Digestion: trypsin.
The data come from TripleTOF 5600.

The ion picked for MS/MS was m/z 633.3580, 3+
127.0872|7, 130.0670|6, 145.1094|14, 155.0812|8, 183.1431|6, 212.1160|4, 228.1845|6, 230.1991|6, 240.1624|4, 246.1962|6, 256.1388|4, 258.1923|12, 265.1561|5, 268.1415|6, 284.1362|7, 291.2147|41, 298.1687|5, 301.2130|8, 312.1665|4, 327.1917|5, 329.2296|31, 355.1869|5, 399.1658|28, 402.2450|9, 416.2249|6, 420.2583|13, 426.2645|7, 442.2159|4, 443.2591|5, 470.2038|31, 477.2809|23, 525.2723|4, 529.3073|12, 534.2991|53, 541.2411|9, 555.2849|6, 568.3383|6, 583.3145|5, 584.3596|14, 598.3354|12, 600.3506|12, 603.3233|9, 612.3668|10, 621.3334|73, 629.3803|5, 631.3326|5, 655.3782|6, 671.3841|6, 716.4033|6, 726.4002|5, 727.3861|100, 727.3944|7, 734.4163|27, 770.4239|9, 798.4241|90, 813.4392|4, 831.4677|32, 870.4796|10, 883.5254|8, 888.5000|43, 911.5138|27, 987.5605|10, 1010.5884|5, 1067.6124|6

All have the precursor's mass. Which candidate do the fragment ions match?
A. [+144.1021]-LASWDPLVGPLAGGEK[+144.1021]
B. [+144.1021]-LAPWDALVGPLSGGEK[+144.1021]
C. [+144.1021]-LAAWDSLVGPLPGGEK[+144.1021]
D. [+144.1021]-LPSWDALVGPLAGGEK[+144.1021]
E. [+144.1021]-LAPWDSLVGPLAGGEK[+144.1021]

B, namely [+144.1021]-LAPWDALVGPLSGGEK[+144.1021]. How many b and y ions match? 6 for A, 17 for B, 6 for C, 5 for D and 8 for E.

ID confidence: high, 99%
Interpreted peaks: 727.3861 = b5, 798.4241 = b6, 621.3334 = y5, 534.2991 = y4, 888.5000 = y8, 291.2147 = y1, 831.4677 = y7, 329.2296 = b2, 470.2038 = APWD internal, 399.1658 = PWD internal, 911.5138 = b7, 734.4163 = y6, 477.2809 = y3, 145.1094 = whole tag, 420.2583 = y2, 258.1923 = b1, 612.3668 = b4, 987.5605 = y9, 870.4796 = y8-H2O, 603.3233 = y5-H2O, 402.2450 = y2-H2O, 155.0812 = GP internal, 127.0872 = GP-CO internal, 1067.6124 = b9, 230.1991 = a1, 716.4033 = y6-H2O, 1010.5884 = b8